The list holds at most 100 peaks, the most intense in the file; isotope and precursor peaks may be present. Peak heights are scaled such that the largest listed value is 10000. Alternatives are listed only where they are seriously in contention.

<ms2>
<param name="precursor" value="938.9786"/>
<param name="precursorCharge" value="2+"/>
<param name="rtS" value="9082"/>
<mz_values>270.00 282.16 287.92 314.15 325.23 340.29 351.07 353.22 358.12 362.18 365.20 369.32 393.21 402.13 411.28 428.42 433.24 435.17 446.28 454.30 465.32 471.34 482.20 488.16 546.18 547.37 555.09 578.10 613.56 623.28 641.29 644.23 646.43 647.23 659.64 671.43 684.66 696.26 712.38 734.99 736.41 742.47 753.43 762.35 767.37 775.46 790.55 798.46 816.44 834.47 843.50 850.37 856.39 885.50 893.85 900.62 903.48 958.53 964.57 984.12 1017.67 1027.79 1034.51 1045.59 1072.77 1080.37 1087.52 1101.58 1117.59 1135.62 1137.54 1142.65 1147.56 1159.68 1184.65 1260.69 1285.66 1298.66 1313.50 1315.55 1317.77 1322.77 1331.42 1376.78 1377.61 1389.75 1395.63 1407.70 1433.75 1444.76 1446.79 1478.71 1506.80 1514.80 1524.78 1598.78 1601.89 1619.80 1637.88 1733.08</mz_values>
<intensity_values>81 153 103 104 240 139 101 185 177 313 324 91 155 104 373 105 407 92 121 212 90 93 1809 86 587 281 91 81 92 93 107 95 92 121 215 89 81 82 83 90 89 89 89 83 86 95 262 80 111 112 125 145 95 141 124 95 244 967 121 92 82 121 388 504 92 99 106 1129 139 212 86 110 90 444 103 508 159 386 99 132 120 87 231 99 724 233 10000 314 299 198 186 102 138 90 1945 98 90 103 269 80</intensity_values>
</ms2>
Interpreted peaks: 362.18 y3, 433.24 y4, 546.18 y5, 659.64 y6, 790.55 y7, 1034.51 y9, 1135.62 y10, 1298.66 y11, 1395.63 y12, 1524.78 y13, 1637.88 y14, 903.48 y16²⁺, 482.20 b5, 958.53 b9, 1331.42 b12, 1377.61 y12-H2O, 325.23 a4, 454.30 a5, 547.37 y5+i
Call: APALEPYTDEMLLATNK (0.99)
Monoisotopic mass: 1875.9288 Da
Mass error: +7.4 ppm
Explained intensity: 62%
Bonds covered: 13 of 16
Observed mass: 1875.943 Da

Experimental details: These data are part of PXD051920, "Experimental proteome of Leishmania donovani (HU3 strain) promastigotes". Organism of origin: Leishmania donovani. Sample conditions: strain: HU3; material: promastigote cells; time: mid-logarithmic growth phase; medium: RPMI with 10% fetal bovine serum and hemin. Protease used: trypsin. Instrument = LTQ Orbitrap Velos. Expect fragment mass errors of up to 0.5 m/z.